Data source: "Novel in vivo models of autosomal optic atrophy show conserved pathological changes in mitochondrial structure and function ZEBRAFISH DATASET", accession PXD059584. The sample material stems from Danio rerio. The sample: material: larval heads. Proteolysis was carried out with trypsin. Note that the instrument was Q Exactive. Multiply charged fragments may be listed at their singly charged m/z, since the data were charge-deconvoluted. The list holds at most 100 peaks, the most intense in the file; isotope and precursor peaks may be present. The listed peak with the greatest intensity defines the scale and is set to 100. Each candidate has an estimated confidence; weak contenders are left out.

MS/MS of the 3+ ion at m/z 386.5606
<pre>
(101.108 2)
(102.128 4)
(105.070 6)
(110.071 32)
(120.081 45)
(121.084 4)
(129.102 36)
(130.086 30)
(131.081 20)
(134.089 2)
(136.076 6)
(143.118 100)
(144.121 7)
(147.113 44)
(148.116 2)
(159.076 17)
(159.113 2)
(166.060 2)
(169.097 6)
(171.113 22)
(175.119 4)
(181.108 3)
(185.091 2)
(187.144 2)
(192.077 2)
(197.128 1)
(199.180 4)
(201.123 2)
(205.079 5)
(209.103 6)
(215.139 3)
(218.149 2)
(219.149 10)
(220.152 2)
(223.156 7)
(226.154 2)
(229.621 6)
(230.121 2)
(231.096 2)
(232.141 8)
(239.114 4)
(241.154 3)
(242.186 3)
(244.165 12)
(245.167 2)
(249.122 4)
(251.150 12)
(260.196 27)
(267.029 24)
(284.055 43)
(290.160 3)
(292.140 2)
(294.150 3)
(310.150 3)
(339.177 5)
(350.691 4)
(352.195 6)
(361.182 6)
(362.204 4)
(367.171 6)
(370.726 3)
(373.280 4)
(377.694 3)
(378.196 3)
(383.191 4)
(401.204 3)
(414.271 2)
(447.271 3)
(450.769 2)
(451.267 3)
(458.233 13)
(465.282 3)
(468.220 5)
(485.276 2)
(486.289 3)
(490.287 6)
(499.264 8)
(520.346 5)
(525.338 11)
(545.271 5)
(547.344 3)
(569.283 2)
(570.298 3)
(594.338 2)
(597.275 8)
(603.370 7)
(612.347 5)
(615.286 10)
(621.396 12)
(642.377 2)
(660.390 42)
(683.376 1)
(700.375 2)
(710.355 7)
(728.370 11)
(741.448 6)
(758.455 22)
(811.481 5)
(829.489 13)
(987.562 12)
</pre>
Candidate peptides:
  AVSAAHTFLLK 99%
PTMs: none | Formula: C54H88N14O14 | Mass error: -0.4 ppm | Cleavages seen: 9 of 10 | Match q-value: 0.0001 | Residues whose order the peaks leave open: A1-V2
Explained peaks:
- imm(K), 101.108
- imm(H), 110.071
- imm(F), 120.081
- imm(F) 13C, 121.084
- y1-H2O, 129.102
- y1-NH3, 130.086
- internal SA-CO, 131.081
- a2, 143.118
- a2 13C, 144.121
- y1, 147.113
- y1 13C, 148.116
- internal SA, 159.076
- b2, 171.113
- internal AH-CO, 181.108
- y3++, 187.144
- internal AH, 209.103
- internal HT, 239.114
- y2-H2O, 242.186
- internal TF, 249.122
- y2, 260.196
- internal AHT-H2O, 292.140
- internal AHT, 310.150
- internal TFL, 362.204
- internal SAAH, 367.171
- y6-H2O++, 370.726
- y3, 373.280
- y8++, 450.769
- y9-H2O++, 485.276
- internal HTFL, 499.264
- y4, 520.346
- y5, 621.396
- y6, 758.455
- y7-H2O, 811.481
- y7, 829.489
- y9, 987.562